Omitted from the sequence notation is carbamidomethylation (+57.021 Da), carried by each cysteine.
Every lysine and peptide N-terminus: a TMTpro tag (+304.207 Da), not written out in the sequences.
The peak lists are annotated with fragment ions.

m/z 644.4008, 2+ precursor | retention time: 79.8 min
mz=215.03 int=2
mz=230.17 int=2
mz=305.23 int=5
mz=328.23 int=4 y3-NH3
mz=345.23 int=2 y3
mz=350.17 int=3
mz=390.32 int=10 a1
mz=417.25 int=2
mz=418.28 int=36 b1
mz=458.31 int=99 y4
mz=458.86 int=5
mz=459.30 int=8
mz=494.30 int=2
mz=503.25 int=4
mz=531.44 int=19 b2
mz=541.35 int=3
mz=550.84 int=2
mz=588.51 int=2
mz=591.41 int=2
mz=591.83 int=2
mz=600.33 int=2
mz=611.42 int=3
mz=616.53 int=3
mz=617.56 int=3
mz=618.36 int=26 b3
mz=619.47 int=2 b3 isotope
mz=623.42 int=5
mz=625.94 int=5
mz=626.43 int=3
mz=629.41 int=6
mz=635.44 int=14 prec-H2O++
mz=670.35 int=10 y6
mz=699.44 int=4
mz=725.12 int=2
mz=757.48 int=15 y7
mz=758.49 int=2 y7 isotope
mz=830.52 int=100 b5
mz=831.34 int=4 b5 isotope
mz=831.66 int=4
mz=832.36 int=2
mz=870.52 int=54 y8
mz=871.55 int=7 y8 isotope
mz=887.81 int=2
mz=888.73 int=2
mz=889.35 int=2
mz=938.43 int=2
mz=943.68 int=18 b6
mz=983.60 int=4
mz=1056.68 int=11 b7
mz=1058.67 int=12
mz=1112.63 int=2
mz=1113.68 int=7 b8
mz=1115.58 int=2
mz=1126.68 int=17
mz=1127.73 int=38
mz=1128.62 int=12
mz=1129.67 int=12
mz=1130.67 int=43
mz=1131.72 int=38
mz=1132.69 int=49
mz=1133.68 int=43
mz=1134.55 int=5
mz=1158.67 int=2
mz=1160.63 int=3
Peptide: ILSPDIIGR
Est. probability: 0.99
Close rivals: none found
Molecular formula: C52[13C]7H103N13[15N]2O16
Calculated monoisotopic mass: 1286.7883 Da
Precursor error: -1.0 ppm
Intensity explained: 54%
Bonds covered: 7 of 8
Organism: Streptomyces formicae

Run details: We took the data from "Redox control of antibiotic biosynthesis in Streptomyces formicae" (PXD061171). Origin (species): Streptomyces formicae. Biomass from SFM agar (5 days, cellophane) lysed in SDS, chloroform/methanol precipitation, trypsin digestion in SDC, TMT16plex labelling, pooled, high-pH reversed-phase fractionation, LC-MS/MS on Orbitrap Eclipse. The sample was digested using trypsin. Measured on Orbitrap Eclipse (CID). Fragment m/z values are accurate only to about 0.5.